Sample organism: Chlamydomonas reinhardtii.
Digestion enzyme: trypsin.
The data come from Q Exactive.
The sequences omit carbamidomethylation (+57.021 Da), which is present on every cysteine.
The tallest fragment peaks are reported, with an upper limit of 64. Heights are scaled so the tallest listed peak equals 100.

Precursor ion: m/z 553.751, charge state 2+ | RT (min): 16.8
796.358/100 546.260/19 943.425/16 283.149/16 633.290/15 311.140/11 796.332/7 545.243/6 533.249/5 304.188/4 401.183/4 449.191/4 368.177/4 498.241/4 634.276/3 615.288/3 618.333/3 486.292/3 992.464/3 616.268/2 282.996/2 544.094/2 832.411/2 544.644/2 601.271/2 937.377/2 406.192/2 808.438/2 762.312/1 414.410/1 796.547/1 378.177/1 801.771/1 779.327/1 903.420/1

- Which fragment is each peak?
  546.26 y(5) | 633.29 y(6) | 796.36 y(7) | 943.43 y(8) | 311.14 b(2) | 401.18 y(4)-NH3 | 615.29 y(6)-H2O | 616.27 y(6)-NH3 | 779.33 y(7)-NH3 | 283.15 a(2) | 545.24 prec-NH3²⁺

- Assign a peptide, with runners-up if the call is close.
  YFYSQDGAR [near certain]